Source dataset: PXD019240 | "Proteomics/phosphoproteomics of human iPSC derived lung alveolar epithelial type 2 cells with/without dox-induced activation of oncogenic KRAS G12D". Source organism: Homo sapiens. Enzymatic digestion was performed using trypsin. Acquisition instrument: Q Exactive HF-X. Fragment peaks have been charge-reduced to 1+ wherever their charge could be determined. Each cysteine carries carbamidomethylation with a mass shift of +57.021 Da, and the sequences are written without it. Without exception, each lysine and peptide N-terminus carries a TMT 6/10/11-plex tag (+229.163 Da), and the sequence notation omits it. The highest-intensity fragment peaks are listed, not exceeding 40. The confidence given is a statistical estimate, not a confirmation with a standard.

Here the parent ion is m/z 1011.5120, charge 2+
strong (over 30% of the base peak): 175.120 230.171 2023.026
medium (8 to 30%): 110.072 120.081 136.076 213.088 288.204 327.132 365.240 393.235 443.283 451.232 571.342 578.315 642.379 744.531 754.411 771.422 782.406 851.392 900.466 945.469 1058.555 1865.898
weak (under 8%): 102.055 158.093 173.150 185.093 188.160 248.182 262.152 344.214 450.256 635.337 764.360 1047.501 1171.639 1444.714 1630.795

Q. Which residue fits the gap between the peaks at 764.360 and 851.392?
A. Here the gap is 87.032, a match for serine (S) with its residue mass of 87.032.

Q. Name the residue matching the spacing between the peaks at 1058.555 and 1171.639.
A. A difference of 113.084 is observed; it matches leucine or isoleucine (L/I), residue mass 113.084.

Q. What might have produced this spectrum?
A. YGQGFYLISPSEFER (firm, 99%)

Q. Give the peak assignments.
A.
| m/z | ion |
|---|---|
| 175.120 | y1 |
| 451.232 | y3 |
| 764.360 | y6 |
| 851.392 | y7 |
| 1444.714 | y12 |
| 393.235 | b1 |
| 450.256 | b2 |
| 578.315 | b3 |
| 635.337 | b4 |
| 782.406 | b5 |
| 945.469 | b6 |
| 1058.555 | b7 |
| 1171.639 | b8 |
| 158.093 | y1-NH3 |
| 365.240 | a1 |
| 754.411 | a5 |
| 102.055 | E immonium |
| 120.081 | F immonium |
| 136.076 | Y immonium |
| 230.171 | intact tag |

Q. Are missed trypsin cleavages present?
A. No missed cleavages.

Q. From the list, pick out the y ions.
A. y1, y3, y6, y7 and y12.